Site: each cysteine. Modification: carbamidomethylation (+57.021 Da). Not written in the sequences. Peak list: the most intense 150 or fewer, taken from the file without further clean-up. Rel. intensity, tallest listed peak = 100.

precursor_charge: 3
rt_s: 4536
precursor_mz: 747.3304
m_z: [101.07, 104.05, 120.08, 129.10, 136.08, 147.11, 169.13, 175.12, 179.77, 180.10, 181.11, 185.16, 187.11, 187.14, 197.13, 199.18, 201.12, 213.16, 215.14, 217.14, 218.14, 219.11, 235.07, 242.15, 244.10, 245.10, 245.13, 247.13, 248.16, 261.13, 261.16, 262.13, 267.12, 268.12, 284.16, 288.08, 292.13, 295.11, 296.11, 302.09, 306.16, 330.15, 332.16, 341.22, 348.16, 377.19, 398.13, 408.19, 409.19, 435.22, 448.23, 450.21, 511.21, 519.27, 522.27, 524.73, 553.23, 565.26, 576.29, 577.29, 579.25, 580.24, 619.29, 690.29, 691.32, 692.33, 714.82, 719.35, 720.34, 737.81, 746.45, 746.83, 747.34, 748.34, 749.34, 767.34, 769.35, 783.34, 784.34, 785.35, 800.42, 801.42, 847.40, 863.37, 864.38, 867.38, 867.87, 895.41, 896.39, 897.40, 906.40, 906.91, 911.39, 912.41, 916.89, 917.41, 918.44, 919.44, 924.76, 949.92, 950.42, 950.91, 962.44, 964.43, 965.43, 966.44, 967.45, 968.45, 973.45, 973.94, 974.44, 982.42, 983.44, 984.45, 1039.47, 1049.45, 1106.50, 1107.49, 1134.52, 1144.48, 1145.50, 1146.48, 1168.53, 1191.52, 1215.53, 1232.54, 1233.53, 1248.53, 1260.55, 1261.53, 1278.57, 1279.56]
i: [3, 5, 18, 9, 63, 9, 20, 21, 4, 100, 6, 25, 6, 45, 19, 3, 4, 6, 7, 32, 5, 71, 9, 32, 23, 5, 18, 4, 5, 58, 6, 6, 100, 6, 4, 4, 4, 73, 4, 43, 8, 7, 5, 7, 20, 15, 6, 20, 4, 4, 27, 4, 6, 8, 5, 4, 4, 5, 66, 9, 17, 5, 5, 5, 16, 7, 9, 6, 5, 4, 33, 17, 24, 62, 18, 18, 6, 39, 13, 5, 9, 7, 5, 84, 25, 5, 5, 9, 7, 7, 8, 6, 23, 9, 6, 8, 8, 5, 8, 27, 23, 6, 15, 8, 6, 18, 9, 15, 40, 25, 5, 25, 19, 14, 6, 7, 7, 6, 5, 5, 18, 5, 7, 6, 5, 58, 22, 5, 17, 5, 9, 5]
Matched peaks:
mz,ion
104.05,M immonium
120.08,F immonium
136.08,Y immonium
175.12,y1+
267.12,a2+
268.12,a2+ 13C
288.08,int(DGD)
292.13,int(FGS)
295.11,b2+
296.11,b2+ 13C
306.16,y2+
377.19,y3+
408.19,b3+
448.23,y4+
519.27,y5+
576.29,y6+
577.29,y6+ 13C
691.32,y7+
692.33,y7+ 13C
737.81,b14-H2O++
863.37,y9+
864.38,y9+ 13C
867.38,y18++
916.89,y19++
962.44,y10+
964.43,y20-H2O++
973.45,y20++
1049.45,y11+
1106.50,y12+
1134.52,b10+
1191.52,b11+
1260.55,b12-H2O+
1261.53,b12-NH3+
1278.57,b12+
1279.56,b12+ 13C
Putative peptide: YMLVDGHGNFGSVDGDGAAAMR, near certain, 99%
Mods: none
Molecular formula: C94H142N28O32S2
Error: -4.1 ppm
Intensity explained: 34%
Cleavages seen: 14 of 21
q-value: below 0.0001
Precursor neutral mass: 2238.969 Da

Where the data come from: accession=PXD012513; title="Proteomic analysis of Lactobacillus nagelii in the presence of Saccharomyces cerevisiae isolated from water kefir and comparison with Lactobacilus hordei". Sample details: organism: Liquorilactobacillus hordei; strain: TMW 1.1822; material: whole culture cells; treatment: none (single culture); time: 10 hour; medium: water kefir medium. The proteins were cleaved with trypsin. Instrument: Q Exactive HF (fragmentation by HCD).